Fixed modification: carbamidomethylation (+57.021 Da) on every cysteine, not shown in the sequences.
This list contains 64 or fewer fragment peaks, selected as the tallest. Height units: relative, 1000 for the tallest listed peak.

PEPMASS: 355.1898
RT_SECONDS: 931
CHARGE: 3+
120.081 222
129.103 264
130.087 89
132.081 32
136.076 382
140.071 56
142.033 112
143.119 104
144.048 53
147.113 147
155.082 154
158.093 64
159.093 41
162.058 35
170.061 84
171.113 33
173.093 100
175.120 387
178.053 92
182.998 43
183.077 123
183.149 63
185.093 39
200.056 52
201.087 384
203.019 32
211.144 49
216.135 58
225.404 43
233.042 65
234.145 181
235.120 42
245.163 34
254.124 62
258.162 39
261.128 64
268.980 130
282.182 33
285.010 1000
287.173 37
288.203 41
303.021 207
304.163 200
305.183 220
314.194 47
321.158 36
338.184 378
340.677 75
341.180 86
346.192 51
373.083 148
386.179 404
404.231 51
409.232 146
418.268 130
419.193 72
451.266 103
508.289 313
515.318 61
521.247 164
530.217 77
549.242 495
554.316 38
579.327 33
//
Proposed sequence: NRDYPLASK
How sure: 99%
PTMs: none | Chemical formula: C46H74N14O15 | Monoisotopic mass: 1062.5458 Da | Mass error: +1.7 ppm | Matched intensity: 32% | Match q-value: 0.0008 | Measured neutral mass: 1062.548 Da
Explained peaks:
* 549.242 = b4
* 386.179 = b3
* 136.076 = imm(Y)
* 129.103 = y1-H2O
* 305.183 = y3
* 234.145 = y2
* 521.247 = a4
* 147.113 = y1
* 418.268 = y4
* 130.087 = y1-NH3
* 254.124 = b2-NH3
* 515.318 = y5
* 216.135 = y2-H2O
* 258.162 = y5++
* 287.173 = y3-H2O
* 282.182 = int. PLA

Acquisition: Biological source: Homo sapiens. Experimental condition: material: conditioned medium; extract: GFP-trap immunoprecipitation after DTBP cross-linking. Proteolytic enzyme: trypsin. Instrument and fragmentation method: Q Exactive HF, HCD.